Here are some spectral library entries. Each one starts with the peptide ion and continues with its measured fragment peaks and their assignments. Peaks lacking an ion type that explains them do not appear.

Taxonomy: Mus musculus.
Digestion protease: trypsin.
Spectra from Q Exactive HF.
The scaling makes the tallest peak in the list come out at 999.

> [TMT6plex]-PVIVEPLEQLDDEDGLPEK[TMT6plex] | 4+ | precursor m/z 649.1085
101.072: 52 (imm. Q); 102.056: 235 (imm. E); 183.149: 190 (PL-CO internal); 199.108: 96 (EP-CO internal); 201.124: 52 (VE-CO internal); 211.145: 157 (PL internal); 227.067: 44 (DE-H2O internal); 227.102: 62 (EP internal); 229.119: 69 (VE internal); 230.170: 317 (tag ion);
231.061: 55 (DD internal); 240.098: 85 (EQ-H2O internal); 243.134: 72 (LE internal); 245.077: 96 (DE internal); 258.109: 54 (EQ internal); 301.689: 438 (y3 2+); 340.187: 95 (EPL internal); 360.103: 43 (DDE internal); 376.276: 551 (y1); 398.297: 91 (a2);
426.292: 335 (b2); 468.246: 70 (PLEQ internal); 487.309: 88 (y2-H2O); 505.319: 529 (y2); 511.381: 83 (a3); 539.376: 594 (b3); 602.372: 999 (y3); 638.445: 454 (b4); 739.492: 99 (a5); 767.488: 897 (b5);
864.538: 48 (b6); 977.625: 109 (b7); 1106.667: 93 (b8)
Assignment confidence: 0.99

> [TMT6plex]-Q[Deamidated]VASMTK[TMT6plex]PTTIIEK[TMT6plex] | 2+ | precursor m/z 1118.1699
230.171: 999 (tag ion); 331.218: 74 (a1); 359.213: 233 (b1); 376.276: 276 (y1); 430.286: 60 (a2); 458.282: 157 (b2); 459.315: 24 (TK[TMT6plex] internal); 501.325: 26 (a3); 505.319: 119 (y2); 529.319: 109 (b3);
588.357: 21 (a4); 598.341: 22 (b4-H2O); 603.352: 33 (b7 2+); 616.351: 128 (b4); 618.404: 88 (y3); 719.397: 24 (a5); 731.489: 43 (y4); 743.923: 22 (b10-H2O 2+); 747.392: 63 (b5); 752.927: 42 (b10 2+);
809.469: 23 (b11 2+); 820.444: 22 (a6); 830.429: 22 (b6-H2O); 832.537: 38 (y5); 848.438: 67 (b6); 1030.638: 198 (y7); 1177.705: 44 (a7); 1187.694: 37 (b7-H2O); 1205.700: 91 (b7); 1387.893: 19 (y8)
Assignment confidence: 0.99